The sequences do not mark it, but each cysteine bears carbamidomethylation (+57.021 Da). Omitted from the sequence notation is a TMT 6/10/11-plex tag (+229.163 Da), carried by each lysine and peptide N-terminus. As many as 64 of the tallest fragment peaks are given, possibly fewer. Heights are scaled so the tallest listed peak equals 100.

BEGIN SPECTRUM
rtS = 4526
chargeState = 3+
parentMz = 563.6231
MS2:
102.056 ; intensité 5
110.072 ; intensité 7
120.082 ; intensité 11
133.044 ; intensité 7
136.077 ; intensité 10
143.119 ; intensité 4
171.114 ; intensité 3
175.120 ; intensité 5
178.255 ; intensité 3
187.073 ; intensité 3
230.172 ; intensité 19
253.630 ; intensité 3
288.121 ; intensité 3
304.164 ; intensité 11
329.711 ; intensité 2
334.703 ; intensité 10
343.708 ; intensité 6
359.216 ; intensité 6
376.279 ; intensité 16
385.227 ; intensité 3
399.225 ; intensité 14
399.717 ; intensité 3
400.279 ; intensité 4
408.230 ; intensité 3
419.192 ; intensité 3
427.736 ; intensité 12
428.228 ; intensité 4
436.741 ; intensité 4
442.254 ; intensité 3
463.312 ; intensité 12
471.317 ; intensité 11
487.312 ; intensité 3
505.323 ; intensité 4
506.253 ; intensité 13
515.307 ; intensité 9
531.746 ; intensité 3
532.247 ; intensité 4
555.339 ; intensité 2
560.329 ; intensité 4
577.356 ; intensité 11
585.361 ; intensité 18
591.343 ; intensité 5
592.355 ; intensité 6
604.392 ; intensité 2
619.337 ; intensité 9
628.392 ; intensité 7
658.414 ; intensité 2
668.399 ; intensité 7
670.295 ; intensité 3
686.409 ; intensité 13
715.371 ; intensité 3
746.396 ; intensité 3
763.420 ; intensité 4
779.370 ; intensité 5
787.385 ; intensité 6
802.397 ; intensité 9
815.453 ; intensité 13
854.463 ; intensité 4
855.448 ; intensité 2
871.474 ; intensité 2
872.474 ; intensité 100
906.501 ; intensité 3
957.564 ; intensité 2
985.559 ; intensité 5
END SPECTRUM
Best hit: EM(+15.99)ICFGENSK - 99%
Explained intensity: 28%; Backbone bonds with an ion: 8 of 9; Precursor neutral mass: 1687.847 Da; Residues whose order the peaks leave open: G6-E7
Peak annotations: 102.056: imm(E), 120.082: imm(F), 133.044: imm(C(cam)), 230.172: intact tag, 359.216: b1, 376.279: y1, 442.254: b2-CH4SO, 463.312: y2, 506.253: b2, 555.339: b3-CH4SO, 560.329: y3-NH3, 577.356: y3, 591.343: a3, 619.337: b3, 715.371: b4-CH4SO, 746.396: y5-NH3, 763.420: y5, 779.370: b4

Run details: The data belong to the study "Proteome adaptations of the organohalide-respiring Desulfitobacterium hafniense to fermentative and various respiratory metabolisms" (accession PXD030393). The specimen is from Desulfitobacterium hafniense DCB-2. Experimental condition: strain: DCB-2; material: cells; extract: OFF-Gel peptide fraction; fraction: 02. Protein cleavage by trypsin. Recorded with HCD fragmentation (instrument: Orbitrap Fusion Lumos).